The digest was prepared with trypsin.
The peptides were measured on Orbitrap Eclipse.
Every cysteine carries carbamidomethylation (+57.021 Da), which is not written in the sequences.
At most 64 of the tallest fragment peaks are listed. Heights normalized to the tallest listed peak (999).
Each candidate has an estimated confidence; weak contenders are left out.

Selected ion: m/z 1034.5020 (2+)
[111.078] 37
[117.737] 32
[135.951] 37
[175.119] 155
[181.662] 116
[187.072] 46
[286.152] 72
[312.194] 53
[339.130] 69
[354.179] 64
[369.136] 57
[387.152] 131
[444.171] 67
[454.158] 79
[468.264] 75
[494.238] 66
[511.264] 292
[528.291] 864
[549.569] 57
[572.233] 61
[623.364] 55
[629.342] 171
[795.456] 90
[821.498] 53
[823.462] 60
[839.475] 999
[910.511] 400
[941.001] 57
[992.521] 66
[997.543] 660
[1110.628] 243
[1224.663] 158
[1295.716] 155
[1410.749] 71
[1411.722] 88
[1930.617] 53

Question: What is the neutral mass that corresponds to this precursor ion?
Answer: By the relation M = (m/z − 1.00728) × 2, M is 2066.989 Da.

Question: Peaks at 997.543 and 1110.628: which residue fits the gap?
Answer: The interval measures 113.085 and matches leucine or isoleucine (L/I), residue mass 113.084.

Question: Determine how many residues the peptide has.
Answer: A total of 20 residues.

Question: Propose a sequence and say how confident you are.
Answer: VDDGPSSDANLSAPLTPQQR
Reliability: 0.99
Close rivals: none

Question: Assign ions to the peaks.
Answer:
m/z 839.48: y7
m/z 528.29: y4
m/z 997.54: y9
m/z 910.51: y8
m/z 511.26: y4-NH3
m/z 1110.63: y10
m/z 629.34: y5
m/z 1224.66: y11
m/z 175.12: y1
m/z 1295.72: y12
m/z 387.15: b4
m/z 286.15: y2-NH3
m/z 1410.75: y13
m/z 354.18: int. PQQ
m/z 572.23: int. PSSDAN
m/z 369.14: b4-H2O
m/z 312.19: int. PLT
m/z 187.07: int. DA

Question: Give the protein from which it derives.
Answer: Chromosomal replication initiator protein DnaA (dnaA, P9WNW3), residues 26 to 45.

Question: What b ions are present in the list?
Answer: b4.

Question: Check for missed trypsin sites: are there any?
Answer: Count: 0.

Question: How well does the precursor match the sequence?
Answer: The theoretical value, m/z 1034.5007, yields a relative error of +1.2 ppm.